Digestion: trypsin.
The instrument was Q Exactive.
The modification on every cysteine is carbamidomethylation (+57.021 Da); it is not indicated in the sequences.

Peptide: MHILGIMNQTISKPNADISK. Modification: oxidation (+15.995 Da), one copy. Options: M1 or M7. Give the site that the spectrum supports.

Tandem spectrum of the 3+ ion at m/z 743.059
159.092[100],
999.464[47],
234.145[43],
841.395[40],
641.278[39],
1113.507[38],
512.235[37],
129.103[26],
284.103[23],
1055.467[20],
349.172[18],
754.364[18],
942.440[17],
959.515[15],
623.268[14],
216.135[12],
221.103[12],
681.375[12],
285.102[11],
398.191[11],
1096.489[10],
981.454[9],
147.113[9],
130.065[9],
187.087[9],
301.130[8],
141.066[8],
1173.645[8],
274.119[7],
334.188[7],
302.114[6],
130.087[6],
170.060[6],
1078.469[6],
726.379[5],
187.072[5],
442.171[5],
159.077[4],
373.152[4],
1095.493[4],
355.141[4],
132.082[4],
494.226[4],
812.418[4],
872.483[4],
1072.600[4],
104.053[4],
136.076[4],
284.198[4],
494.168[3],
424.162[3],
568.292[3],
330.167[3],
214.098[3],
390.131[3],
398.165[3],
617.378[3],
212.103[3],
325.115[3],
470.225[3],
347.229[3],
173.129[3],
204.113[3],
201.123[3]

The fragment evidence, b_2 at 285.102, b_5 at 568.292 and b_6 at 681.375, agrees with M1 but not with M7. The modification is on M1: M[Oxidation]HILGIMNQTISKPNADISK.

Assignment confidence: 99%
Assignments: 234.145 [y_2]; 129.103 [y_1-H2O]; 959.515 [y_9]; 216.135 [y_2-H2O]; 221.103 [b_2-CH4SO]; 681.375 [b_6]; 285.102 [b_2]; 147.113 [y_1]; 1173.645 [y_11]; 334.188 [b_3-CH4SO]; 130.087 [y_1-NH3]; 726.379 [y_7-H2O]; 812.418 [b_7]; 872.483 [y_8]; 1072.600 [y_10]; 104.053 [imm M]; 568.292 [b_5]; 617.378 [b_6-CH4SO]; 347.229 [y_3]
Probable second peptide in the scan: ADWNGTSIEYDSK (2+, m/z 743.33): 187.072 [b_2]; 349.172 [y_3]; 373.152 [b_3]; 512.235 [y_4]; 641.278 [y_5]; 754.364 [y_6]; 841.395 [y_7]; 942.440 [y_8]; 999.464 [y_9]; 1113.507 [y_10]